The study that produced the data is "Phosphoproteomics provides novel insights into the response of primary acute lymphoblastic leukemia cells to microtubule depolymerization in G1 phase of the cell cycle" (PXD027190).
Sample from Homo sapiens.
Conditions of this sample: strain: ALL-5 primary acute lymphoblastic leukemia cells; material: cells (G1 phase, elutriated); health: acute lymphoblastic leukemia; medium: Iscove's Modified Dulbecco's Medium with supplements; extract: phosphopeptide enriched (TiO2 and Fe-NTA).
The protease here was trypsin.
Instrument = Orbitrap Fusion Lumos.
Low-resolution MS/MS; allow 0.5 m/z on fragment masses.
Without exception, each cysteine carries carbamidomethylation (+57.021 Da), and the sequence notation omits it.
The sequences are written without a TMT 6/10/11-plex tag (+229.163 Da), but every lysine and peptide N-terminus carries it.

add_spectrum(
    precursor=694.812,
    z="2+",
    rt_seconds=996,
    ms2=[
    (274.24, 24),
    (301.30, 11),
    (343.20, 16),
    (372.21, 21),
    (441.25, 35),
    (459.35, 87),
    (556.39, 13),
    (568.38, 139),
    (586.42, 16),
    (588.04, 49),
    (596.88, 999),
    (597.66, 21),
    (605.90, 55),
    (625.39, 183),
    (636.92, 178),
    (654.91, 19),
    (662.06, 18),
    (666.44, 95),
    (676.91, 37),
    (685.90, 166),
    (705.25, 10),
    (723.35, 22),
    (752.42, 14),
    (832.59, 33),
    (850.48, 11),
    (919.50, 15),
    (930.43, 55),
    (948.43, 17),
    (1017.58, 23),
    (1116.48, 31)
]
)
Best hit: AASPS[+79.9663]PQS[+79.9663]VR - very high
Modified residues: phosphorylation on S5 and phosphorylation on S8; Calculated monoisotopic mass: 1387.6101 Da; Intensity explained: 37%; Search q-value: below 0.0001; From protein: Serine/arginine repetitive matrix protein 1 (SRRM1, Q8IYB3); Location: 736-745; Organism: Homo sapiens; Observed mass: 1387.609 Da; Stretches of unproven order: P6-Q7, V9-R10
Annotated peaks: y2 (274.24), b1 (301.30), y3-H3PO4 (343.20), b2 (372.21), y3 (441.25), b3 (459.35), b4 (556.39), y5-H3PO4 (568.38), b5-H3PO4 (625.39), y5 (666.44), prec-H2O^2 (685.90), b5 (723.35), y7-H3PO4 (832.59), b7-H3PO4 (850.48), y8-H3PO4 (919.50), b9-H3PO4 (1116.48)